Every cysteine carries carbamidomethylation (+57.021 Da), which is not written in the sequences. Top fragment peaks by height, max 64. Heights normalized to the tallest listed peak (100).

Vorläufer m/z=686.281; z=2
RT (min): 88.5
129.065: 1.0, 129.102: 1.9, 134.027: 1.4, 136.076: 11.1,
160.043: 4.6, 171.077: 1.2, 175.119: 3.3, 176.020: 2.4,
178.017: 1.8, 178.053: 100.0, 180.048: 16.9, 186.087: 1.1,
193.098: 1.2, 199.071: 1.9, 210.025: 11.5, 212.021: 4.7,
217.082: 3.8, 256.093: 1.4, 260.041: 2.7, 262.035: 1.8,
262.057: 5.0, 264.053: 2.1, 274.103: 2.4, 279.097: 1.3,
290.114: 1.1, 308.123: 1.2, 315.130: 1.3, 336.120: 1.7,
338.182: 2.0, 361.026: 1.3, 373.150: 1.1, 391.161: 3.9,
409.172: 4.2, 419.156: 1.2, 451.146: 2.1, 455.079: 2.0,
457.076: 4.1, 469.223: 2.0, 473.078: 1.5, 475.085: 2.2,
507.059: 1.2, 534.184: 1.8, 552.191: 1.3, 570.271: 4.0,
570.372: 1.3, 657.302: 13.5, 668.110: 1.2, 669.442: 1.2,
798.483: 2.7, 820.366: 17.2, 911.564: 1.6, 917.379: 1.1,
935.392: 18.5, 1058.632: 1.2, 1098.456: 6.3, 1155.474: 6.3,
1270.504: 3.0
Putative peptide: TN[+0.9840]GYDYSTMYR (confident)
Mods: deamidation on N2
Bond coverage: 10 of 10
Order not fixed by the main ion series: none
Peak labels:
y1 +R: 175.119
y2 +Y: 338.182
y3 +M: 469.223
y4 +T: 570.271
y5 +S: 657.302
y6 +Y: 820.366
y7 +D: 935.392
y8 +Y: 1098.456
y9 +G: 1155.474
y10 +N[+0.9840]: 1270.504
b2 +TN[+0.9840]: 217.082
b3 +G: 274.103
b5 +YD: 552.191
y7-H2O: 917.379
b2-H2O: 199.071
b3-H2O: 256.093
b4-H2O: 419.156
b5-H2O: 534.184
N[+0.9840]GY internal: 336.120
N[+0.9840]GYD internal: 451.146
Y immonium: 136.076

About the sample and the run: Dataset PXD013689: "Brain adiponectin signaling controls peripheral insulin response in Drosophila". Sample species: Drosophila melanogaster. Experimental condition: material: whole larvae lysate; extract: anti-Myc immunoprecipitation. The digestion used trypsin. These spectra were measured on Q Exactive.